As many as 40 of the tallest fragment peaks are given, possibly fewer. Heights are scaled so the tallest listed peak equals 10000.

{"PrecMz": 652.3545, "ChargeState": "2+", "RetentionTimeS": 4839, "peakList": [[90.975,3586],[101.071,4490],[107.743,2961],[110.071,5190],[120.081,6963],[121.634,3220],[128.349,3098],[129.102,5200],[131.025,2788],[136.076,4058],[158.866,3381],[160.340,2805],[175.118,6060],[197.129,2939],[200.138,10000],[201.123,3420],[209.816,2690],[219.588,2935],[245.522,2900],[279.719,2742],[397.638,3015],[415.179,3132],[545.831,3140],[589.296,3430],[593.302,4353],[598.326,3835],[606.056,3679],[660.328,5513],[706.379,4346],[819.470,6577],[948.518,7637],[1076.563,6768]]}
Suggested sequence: NLQELLEFAAR
How sure: 99%
Close rivals: none
Mods: none
Precursor error: +1.0 ppm
Protein match: Enoyl reductase (ER) domain-containing protein (ASPBRDRAFT_47222, A0A1L9U9B4)
Species: Aspergillus brasiliensis
Measured neutral mass: 1302.694 Da
Order taken from the database: N1-L2, E7-A10
Marked peaks: 200.138 a2 | 948.518 y8 | 120.081 imm F | 1076.563 y9 | 819.470 y7 | 175.118 y1 | 101.071 imm Q | 593.302 y5 | 706.379 y6 | 598.326 b5

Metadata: Organism(s): Aspergillus brasiliensis CBS 101740. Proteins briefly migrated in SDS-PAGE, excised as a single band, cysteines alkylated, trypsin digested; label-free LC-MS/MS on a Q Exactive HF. Recorded for this sample: strain: CBS 101740; material: conidia; treatment: untreated control; dose: 0 J/cm2. Digested with trypsin. Instrument = Q Exactive HF.